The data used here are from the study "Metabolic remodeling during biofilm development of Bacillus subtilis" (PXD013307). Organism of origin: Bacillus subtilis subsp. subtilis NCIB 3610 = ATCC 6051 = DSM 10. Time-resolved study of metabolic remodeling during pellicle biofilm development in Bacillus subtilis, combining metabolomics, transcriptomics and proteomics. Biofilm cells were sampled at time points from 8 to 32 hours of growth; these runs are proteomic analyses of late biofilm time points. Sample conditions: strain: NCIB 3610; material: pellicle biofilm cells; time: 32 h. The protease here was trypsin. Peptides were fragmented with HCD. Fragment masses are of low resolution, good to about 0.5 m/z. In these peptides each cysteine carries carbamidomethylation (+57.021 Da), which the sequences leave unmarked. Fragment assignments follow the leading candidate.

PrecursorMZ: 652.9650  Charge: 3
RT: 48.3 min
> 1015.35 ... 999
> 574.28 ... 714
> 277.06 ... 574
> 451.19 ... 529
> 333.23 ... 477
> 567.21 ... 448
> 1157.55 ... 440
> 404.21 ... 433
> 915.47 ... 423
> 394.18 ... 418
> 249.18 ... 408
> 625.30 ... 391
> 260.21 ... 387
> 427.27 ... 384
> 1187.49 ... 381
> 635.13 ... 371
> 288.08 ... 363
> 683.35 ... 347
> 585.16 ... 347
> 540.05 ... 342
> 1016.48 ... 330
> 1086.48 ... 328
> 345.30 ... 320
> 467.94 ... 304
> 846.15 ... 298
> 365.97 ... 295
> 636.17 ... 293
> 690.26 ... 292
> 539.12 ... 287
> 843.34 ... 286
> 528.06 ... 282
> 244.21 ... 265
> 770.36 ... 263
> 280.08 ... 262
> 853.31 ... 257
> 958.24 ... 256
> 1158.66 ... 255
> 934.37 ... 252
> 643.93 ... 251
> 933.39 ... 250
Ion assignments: 333.23 (y2), 404.21 (y3), 567.21 (y4), 843.34 (y6), 958.24 (y7), 1015.35 (y8), 1086.48 (y9), 1187.49 (y10), 643.93 (y11(2+)), 288.08 (b2), 574.28 (b5), 770.36 (b7), 853.31 (b8-H2O), 427.27 (b8-H2O(2+)), 260.21 (a2), 1016.48 (y8 M+1)
Best match: WTNGDPVTAGDFEYAWK
Assignment confidence: 0.99
Alternatives: -
Modified residues: none | Calculated mass: 1955.8690 Da | Precursor error: +2.1 ppm | Explained intensity: 44% | Backbone bonds with an ion: 11 of 16 | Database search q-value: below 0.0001 | Source protein: Dipeptide-binding protein DppE (dppE, P26906) | Protein positions: 114-130